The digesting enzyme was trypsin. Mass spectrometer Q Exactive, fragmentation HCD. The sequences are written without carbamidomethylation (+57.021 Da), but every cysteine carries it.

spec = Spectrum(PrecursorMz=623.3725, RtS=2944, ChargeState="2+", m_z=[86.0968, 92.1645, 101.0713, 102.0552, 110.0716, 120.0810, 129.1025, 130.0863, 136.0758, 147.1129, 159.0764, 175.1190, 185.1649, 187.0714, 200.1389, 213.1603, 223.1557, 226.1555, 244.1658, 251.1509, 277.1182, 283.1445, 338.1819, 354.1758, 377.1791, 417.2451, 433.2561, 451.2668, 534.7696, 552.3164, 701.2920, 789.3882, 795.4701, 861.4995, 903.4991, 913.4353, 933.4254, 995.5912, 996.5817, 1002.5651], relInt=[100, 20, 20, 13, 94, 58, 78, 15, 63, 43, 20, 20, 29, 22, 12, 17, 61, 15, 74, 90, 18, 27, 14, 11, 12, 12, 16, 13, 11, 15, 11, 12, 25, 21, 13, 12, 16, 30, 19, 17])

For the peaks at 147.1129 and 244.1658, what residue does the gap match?
Here the gap is 97.0529, a match for proline (P) with its residue mass of 97.0528.

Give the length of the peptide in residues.
Peptide length = 12 residues.

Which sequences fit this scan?
HLSLPAGQVVPK (confidence 99%)

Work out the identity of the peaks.
86.0968 is L/I immonium; 101.0713 is Q immonium; 110.0716 is H immonium; 129.1025 is y1-H2O; 130.0863 is y1-NH3; 147.1129 is y1; 223.1557 is a2; 226.1555 is y2-H2O; 244.1658 is y2; 251.1509 is b2; 338.1819 is b3; 354.1758 is internal-PAGQ; 433.2561 is b4-H2O; 451.2668 is b4; 552.3164 is internal-PAGQVV; 795.4701 is y8; 903.4991 is b9; 995.5912 is y10; 1002.5651 is b10